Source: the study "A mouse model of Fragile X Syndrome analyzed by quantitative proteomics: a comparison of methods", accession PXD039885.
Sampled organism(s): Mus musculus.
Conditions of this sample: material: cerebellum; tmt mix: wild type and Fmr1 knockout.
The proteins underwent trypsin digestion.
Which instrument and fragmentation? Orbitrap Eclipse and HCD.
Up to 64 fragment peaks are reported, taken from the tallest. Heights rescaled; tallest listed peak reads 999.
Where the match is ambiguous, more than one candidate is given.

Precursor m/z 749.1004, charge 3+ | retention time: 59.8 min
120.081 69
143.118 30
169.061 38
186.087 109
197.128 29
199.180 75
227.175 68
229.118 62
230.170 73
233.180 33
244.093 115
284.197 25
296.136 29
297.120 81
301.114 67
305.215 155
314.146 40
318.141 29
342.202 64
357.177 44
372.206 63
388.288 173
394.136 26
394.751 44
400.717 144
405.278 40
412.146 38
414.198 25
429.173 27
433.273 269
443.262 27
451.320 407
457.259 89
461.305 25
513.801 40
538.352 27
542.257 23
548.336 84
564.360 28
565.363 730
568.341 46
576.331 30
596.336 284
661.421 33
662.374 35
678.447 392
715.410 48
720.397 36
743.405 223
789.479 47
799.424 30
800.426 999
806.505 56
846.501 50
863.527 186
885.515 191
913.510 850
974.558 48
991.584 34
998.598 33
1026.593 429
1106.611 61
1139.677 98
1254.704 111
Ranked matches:
* (tmtpro)-QYFGILLDQGQLNK(tmtpro)	0.99
Mods: a TMTpro tag on the N-terminus and a TMTpro tag on K14
Error: +1.3 ppm
Measured neutral mass: 2244.279 Da
Peptide ends: one end was not made by the enzyme
Ions assigned:
451.320,y1
565.363,y2
678.447,y3
806.505,y4
863.527,y5
991.584,y6
1106.611,y7
433.273,b1
596.336,b2
743.405,b3
800.426,b4
913.510,b5
1026.593,b6
1139.677,b7
1254.704,b8
548.336,y2-NH3
661.421,y3-NH3
789.479,y4-NH3
846.501,y5-NH3
974.558,y6-NH3
405.278,a1
568.341,a2
715.410,a3
885.515,a5
998.598,a6
186.087,internal QG
199.180,internal IL-CO
227.175,internal IL
229.118,internal LD
244.093,internal DQ
284.197,internal GIL
301.114,internal DQG
314.146,internal QGQ
342.202,internal LLD
357.177,internal LDQ
414.198,internal LDQG
429.173,internal DQGQ
120.081,immonium F
305.215,tag ion